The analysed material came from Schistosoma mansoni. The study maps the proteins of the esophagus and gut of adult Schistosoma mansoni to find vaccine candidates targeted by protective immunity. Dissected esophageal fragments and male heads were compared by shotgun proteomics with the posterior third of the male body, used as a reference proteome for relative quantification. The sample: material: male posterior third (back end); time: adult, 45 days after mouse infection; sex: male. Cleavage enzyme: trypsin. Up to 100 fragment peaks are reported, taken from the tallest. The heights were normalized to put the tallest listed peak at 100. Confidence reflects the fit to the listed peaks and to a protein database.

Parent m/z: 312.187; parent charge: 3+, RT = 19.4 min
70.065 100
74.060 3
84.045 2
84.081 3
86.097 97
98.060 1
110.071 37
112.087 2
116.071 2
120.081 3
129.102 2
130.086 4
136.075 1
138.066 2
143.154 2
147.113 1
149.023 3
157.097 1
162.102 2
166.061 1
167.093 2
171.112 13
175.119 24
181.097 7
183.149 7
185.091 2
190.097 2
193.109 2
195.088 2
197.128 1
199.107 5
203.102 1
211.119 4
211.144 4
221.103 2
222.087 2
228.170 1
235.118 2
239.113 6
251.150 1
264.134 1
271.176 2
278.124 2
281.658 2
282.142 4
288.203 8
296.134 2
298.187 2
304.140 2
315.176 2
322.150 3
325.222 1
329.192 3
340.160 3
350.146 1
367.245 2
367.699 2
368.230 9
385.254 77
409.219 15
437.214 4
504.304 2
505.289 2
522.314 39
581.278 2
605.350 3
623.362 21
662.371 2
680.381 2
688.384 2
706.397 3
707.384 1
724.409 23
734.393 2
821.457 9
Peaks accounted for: y1 175.119, y2 288.203, y3 385.254, y4 522.314, y5 623.362, y6 724.409, y7 821.457, b2 211.144, y2-NH3 271.176, y3-H2O 367.245, y3-NH3 368.230, y4-H2O 504.304, y4-NH3 505.289, y5-H2O 605.350, y6-H2O 706.397, y6-NH3 707.384, b6-H2O²⁺ 315.176, a2 183.149, internal PT-CO 171.112, internal PT-H2O 181.097, internal TT-H2O 185.091, internal PT 199.107, internal TT 203.102, internal TH-CO 211.119, internal TH-H2O 221.103, internal HP 235.118, internal TH 239.113, internal TTH-H2O 322.150, internal TTH 340.160, internal PTTH 437.214, imm. P 70.065, imm. T 74.060, imm. L/I 86.097, imm. H 110.071, imm. R-NH3 112.087
Top hit: LPTTHPIR (confidence 0.99)
Formula: C42H71N13O11 | Explained intensity: 85% | Bonds covered: 7 of 7 | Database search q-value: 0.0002 | Residues whose order the peaks leave open: none